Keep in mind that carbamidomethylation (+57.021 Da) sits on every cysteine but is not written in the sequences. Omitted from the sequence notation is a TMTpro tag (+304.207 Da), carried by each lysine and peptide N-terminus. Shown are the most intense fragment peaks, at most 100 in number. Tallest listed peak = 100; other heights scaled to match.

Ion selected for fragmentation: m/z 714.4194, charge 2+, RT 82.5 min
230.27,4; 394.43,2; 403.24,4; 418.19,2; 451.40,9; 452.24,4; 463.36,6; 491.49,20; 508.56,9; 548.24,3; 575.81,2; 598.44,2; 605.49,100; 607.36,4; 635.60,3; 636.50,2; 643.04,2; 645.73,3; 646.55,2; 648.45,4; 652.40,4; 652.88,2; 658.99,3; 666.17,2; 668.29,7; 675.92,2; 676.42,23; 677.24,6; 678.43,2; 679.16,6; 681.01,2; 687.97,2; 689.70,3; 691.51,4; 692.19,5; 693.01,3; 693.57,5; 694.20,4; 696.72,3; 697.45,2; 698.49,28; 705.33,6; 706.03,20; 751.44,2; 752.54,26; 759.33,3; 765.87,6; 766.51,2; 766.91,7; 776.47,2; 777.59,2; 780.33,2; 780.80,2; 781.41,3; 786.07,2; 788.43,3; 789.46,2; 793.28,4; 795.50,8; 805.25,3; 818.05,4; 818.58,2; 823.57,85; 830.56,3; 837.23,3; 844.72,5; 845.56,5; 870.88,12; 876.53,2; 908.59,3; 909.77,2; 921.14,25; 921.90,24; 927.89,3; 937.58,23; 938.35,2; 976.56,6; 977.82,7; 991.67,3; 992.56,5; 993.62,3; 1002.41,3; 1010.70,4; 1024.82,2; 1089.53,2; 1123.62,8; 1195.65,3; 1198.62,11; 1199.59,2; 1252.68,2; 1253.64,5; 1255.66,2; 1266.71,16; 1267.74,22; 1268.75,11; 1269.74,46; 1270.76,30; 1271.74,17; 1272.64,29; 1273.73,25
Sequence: WNAFPGK - highly likely, 95%
Modifications: only the fixed ones
Chemical formula: C56[13C]14H104N12[15N]4O15
Theoretical neutral mass: 1426.8218 Da
Precursor mass error: +1.7 ppm
Backbone bonds with an ion: 6 of 6
What each peak is: y3 at 605.49, y5 at 823.57, y4 at 752.54, b3 at 676.42, y6 at 937.58, b1 or y2-NH3 at 491.49, y1 at 451.40, y2 at 508.56, a4 at 795.50, a1 at 463.36, b3 13C at 677.24, a3 at 648.45

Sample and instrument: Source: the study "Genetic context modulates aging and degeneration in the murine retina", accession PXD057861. Sample organism: Mus musculus. Half retinas extracted in methanol:acetonitrile:water, protein pellets resolubilized, reduced, alkylated, trypsin digested, C18 cleaned, TMTpro 16-plex labelled with pooled carrier; nanoLC 180 min on Orbitrap Eclipse with FAIMS, SPS MS3 real-time search, positive mode. Recorded for this sample: material: retina; mixed conditions: nine mouse strains at 4, 12 and 18 months, both sexes, plus pooled carrier channel. The digestion used trypsin. The instrument in this experiment was Orbitrap Eclipse; ions were fragmented by CID. Fragment tolerance: 0.5 m/z.